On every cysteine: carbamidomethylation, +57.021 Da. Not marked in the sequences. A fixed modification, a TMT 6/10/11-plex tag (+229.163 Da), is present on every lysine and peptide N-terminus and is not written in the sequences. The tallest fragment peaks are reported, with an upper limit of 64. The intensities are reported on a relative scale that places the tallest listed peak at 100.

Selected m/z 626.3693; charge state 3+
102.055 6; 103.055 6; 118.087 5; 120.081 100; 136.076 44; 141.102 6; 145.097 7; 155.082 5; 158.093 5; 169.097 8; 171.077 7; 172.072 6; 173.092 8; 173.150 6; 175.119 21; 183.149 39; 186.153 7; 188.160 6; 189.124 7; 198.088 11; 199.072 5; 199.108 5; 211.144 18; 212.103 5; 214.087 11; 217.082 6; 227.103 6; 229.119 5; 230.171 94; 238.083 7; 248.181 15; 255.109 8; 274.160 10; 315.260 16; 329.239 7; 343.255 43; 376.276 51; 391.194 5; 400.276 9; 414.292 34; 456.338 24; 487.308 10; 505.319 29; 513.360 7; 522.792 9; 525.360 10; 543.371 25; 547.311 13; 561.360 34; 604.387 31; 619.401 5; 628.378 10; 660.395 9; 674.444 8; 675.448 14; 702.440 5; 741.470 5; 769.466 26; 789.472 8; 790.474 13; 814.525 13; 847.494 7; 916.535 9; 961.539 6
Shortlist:
* LLSPEFM[Oxidation]PLVEK - confident
Formula: C82[13C]8H147N15[15N]2O23S
Intensity explained: 49%
Fragment ions:
102.055 6 (Imm-E); 103.055 6 (?); 118.087 5 (?); 120.081 100 (Imm-F); 136.076 44 (?); 141.102 6 (?); 145.097 7 (?); 155.082 5 (?); 158.093 5 (?); 169.097 8 (?); 171.077 7 (?); 172.072 6 (?); 173.092 8 (?); 173.150 6 (?); 175.119 21 (?); 183.149 39 (?); 186.153 7 (?); 188.160 6 (?); 189.124 7 (?); 198.088 11 (?); 199.072 5 (?); 199.108 5 (?); 211.144 18 (?); 212.103 5 (?); 214.087 11 (?); 217.082 6 (?); 227.103 6 (?); 229.119 5 (?); 230.171 94 (cleaved tag); 238.083 7 (?); 248.181 15 (?); 255.109 8 (?); 274.160 10 (?); 315.260 16 (a1); 329.239 7 (?); 343.255 43 (b1); 376.276 51 (y1); 391.194 5 (?); 400.276 9 (?); 414.292 34 (?); 456.338 24 (b2); 487.308 10 (y2-H2O); 505.319 29 (y2); 513.360 7 (?); 522.792 9 (?); 525.360 10 (b3-H2O); 543.371 25 (b3); 547.311 13 (?); 561.360 34 (?); 604.387 31 (y3); 619.401 5 (?); 628.378 10 (?); 660.395 9 (?); 674.444 8 (?); 675.448 14 (?); 702.440 5 (?); 741.470 5 (a5); 769.466 26 (b5); 789.472 8 (?); 790.474 13 (?); 814.525 13 (y5); 847.494 7 (?); 916.535 9 (b6); 961.539 6 (?)

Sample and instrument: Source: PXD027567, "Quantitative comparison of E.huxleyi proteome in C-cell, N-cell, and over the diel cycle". This sample is of Emiliania huxleyi origin. The digestion used trypsin. Spectra were recorded on Q Exactive HF using HCD fragmentation.